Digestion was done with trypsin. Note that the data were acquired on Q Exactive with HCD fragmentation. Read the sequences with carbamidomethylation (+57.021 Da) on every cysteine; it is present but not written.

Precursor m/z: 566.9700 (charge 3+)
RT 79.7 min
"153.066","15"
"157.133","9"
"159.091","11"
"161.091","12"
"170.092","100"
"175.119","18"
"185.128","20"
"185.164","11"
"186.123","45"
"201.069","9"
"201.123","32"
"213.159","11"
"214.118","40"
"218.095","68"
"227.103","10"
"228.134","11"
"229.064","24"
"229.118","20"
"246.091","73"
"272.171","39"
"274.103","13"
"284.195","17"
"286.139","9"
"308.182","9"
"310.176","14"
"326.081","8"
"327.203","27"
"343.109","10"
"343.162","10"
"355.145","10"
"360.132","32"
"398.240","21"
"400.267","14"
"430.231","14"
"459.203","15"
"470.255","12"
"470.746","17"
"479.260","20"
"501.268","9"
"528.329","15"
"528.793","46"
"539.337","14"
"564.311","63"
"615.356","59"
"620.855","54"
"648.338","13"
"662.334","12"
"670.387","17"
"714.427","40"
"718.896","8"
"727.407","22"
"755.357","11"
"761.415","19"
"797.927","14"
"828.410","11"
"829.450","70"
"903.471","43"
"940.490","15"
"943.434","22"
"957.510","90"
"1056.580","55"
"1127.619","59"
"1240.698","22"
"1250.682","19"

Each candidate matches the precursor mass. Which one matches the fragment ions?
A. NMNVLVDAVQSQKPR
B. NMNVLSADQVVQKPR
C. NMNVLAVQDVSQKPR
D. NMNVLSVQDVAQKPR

Option C. Matched b and y ions by option: 15 for A, 13 for B, 21 for C and 13 for D.

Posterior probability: 0.99
Assignments: 157.133 -> int(LA-CO) | 175.119 -> y1 | 185.128 -> int(LA) | 185.164 -> int(VL-CO) | 186.123 -> int(NV-CO) | 213.159 -> int(VL) | 214.118 -> int(NV) | 218.095 -> a2 | 228.134 -> int(VQ) | 229.064 -> b2-NH3 | 246.091 -> b2 | 272.171 -> y2 | 284.195 -> int(VLA) | 308.182 -> y5^2 | 327.203 -> int(NVL) | 343.109 -> b3-NH3 | 343.162 -> int(VQD) | 360.132 -> b3 | 398.240 -> int(NVLA) | 400.267 -> y3 | 459.203 -> b4 | 470.255 -> y8-H2O^2 | 470.746 -> y8-NH3^2 | 479.260 -> y8^2 | 528.329 -> y4 | 528.793 -> y9^2 | 564.311 -> y10^2 | 615.356 -> y5 | 620.855 -> y11^2 | 670.387 -> y12^2 | 714.427 -> y6 | 718.896 -> y13-NH3^2 | 727.407 -> y13^2 | 829.450 -> y7 | 940.490 -> y8-NH3 | 957.510 -> y8 | 1056.580 -> y9 | 1127.619 -> y10 | 1240.698 -> y11